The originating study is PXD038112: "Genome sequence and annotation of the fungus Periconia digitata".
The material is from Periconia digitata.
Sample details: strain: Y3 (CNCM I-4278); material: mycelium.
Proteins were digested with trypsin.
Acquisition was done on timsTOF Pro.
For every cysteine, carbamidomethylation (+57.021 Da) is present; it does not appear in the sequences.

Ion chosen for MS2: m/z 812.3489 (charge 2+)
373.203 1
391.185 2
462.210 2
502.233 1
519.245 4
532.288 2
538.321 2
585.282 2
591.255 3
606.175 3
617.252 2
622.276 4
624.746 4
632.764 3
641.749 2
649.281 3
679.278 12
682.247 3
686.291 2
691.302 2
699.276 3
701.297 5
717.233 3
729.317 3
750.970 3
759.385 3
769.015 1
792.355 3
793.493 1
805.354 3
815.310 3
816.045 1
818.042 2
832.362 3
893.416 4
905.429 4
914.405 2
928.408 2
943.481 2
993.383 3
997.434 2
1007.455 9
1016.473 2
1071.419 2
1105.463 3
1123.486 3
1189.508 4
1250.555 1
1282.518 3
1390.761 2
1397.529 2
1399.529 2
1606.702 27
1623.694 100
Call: LLDCDNTLCQSER
Estimated confidence: very strong, 99%
Alternatives: none found
Mods: only the fixed ones | Monoisotopic mass: 1622.7029 Da | Explained intensity: 22% | Backbone bonds with an ion: 8 of 12 | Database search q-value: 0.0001 | Neutral mass: 1622.683 Da | Cleavage: one end was not made by the enzyme
Annotation:
b4 502.233
y4 519.245
b5 617.252
y10-H2O 2+ 632.764
y10 2+ 641.749
y5 679.278
y11 2+ 699.276
y6 792.355
b7-NH3 815.310
b7 832.362
y7 893.416
b8-NH3 928.408
y8 1007.455
b9 1105.463
y10 1282.518
y11 1397.529